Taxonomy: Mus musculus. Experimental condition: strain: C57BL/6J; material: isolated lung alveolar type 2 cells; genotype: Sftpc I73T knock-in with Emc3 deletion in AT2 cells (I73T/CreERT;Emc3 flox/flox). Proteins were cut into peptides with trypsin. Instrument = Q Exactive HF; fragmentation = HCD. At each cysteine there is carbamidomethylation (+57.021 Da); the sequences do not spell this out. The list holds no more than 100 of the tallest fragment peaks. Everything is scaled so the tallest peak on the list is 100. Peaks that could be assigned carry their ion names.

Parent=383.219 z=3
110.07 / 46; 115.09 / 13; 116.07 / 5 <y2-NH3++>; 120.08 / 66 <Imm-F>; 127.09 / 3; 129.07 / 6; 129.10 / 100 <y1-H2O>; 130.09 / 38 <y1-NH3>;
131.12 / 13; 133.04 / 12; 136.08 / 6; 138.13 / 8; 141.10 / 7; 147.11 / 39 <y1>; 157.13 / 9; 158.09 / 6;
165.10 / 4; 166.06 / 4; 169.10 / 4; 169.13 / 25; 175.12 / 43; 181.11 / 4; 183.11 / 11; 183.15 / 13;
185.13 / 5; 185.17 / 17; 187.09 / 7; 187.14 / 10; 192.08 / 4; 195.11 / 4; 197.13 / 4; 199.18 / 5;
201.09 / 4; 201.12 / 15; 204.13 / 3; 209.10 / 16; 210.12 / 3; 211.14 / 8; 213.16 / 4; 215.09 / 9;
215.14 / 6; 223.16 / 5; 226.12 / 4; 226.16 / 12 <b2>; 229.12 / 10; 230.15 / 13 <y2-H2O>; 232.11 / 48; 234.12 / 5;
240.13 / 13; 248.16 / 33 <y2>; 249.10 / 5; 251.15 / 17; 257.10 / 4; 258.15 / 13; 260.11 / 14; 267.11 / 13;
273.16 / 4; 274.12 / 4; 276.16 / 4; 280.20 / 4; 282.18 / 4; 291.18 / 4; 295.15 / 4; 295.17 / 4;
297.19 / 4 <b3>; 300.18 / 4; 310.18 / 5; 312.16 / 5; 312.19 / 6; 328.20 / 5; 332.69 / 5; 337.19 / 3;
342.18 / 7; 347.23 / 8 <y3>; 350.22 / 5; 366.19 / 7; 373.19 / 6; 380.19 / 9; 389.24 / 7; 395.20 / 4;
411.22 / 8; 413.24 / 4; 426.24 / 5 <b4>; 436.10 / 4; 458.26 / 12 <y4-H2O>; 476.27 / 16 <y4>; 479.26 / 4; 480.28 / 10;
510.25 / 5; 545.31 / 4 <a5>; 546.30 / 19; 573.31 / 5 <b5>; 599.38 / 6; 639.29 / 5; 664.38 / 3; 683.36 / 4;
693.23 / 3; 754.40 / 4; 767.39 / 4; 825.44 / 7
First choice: PKAEFVEVTK
How sure: 0.99
Monoisotopic mass: 1146.6285 Da; Share of listed intensity explained: 33%; Cleavages seen: 8 of 9; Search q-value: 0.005; Protein's organism: Bos taurus